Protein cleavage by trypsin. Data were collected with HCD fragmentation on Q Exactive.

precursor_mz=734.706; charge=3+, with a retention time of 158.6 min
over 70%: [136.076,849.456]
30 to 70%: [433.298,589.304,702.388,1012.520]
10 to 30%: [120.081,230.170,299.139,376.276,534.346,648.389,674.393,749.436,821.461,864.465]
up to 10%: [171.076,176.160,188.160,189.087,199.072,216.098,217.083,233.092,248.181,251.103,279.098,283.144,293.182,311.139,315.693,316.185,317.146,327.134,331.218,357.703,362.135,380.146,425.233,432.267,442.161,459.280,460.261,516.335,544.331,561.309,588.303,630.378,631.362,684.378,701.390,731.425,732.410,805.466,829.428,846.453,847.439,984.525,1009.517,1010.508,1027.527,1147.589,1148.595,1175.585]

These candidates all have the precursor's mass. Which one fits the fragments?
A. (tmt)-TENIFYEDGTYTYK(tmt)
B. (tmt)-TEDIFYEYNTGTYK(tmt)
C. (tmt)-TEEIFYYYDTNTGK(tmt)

(tmt)-TEEIFYYYDTNTGK(tmt), listed as C. Matching the b and y ions to the spectrum gives 3 for A, 3 for B and 14 for C.

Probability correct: 99%
Ions assigned: 376.276 = y1 | 433.298 = y2 | 534.346 = y3 | 648.389 = y4 | 749.436 = y5 | 864.465 = y6 | 1027.527 = y7 | 331.218 = b1 | 460.261 = b2 | 589.304 = b3 | 702.388 = b4 | 849.456 = b5 | 1012.520 = b6 | 1175.585 = b7 | 516.335 = y3-18 | 630.378 = y4-18 | 631.362 = y4-17 | 315.693 = y4-18^2 | 316.185 = y4-17^2 | 731.425 = y5-18 | 732.410 = y5-17 | 846.453 = y6-18 | 847.439 = y6-17 | 1009.517 = y7-18 | 1010.508 = y7-17 | 684.378 = b4-18 | 432.267 = a2 | 561.309 = a3 | 674.393 = a4 | 821.461 = a5 | 984.525 = a6 | 1147.589 = a7 | 189.087 = internal DT-28 | 199.072 = internal DT-18 | 216.098 = internal TN | 217.083 = internal DT | 251.103 = internal YD-28 | 279.098 = internal YD | 283.144 = internal FY-28 | 299.139 = internal YY-28 | 311.139 = internal FY | 317.146 = internal TNT | 327.134 = internal YY | 362.135 = internal YDT-18 | 380.146 = internal YDT | 442.161 = internal YYD | 120.081 = immonium F | 136.076 = immonium Y | 230.170 = intact tag | 1148.595 = a7 M+1